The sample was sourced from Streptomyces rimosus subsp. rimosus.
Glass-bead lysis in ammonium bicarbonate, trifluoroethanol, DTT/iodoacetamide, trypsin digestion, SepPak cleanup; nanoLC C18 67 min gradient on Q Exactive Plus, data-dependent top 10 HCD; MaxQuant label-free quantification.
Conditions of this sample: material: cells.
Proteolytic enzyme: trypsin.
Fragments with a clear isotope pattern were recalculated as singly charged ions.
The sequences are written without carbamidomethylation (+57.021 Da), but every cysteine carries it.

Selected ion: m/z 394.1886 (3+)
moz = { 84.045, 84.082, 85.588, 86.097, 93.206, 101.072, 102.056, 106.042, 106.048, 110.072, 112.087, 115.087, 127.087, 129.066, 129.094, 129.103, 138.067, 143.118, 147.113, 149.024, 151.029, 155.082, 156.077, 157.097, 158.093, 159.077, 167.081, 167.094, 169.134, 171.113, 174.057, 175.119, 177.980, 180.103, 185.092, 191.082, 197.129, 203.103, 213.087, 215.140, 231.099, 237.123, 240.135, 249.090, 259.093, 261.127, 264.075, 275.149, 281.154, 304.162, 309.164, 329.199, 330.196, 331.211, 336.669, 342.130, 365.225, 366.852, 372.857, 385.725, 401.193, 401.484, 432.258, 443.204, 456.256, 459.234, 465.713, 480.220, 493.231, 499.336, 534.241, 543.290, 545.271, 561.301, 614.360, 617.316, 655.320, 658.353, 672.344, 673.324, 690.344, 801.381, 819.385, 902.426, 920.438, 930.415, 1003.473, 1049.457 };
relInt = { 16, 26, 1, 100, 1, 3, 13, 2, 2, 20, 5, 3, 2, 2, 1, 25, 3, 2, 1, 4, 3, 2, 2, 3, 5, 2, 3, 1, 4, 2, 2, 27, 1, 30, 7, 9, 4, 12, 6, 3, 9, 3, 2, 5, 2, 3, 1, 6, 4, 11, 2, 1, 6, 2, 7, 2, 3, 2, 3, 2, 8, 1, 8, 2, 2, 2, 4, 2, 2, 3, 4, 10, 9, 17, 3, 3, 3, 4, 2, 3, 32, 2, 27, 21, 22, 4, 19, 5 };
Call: LM(ox)TEEEKER
Conf.: near certain, 99%
PTMs: oxidation on M2
Bond coverage: 8 of 8
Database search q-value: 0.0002
Taxon: Streptomyces rimosus
Annotated peaks: 175.119 is y1 +R, 304.162 is y2 +E, 432.258 is y3 +K, 561.301 is y4 +E, 281.154 is y4++, 690.344 is y5 +E, 819.385 is y6 +E, 920.438 is y7 +T, 534.241 is y8++ +M(ox), 261.127 is b2 +LM(ox), 158.093 is y1-NH3, 543.290 is y4-H2O, 336.669 is y5-H2O++, 801.381 is y6-H2O, 401.193 is y6-H2O++, 902.426 is y7-H2O, 1003.473 is y8-CH4SO, 1049.457 is y8-H2O, 197.129 is b2-CH4SO, 372.857 is precursor-CH4SO+++, 203.103 is TE-CO internal, 213.087 is TE-H2O internal, 231.099 is TE internal, 249.090 is M(ox)T internal, 259.093 is EE internal, 84.045 is E-H2O immonium, 84.082 is K-NH3 immonium, 86.097 is L/I immonium, 102.056 is E immonium, 112.087 is R-NH3 immonium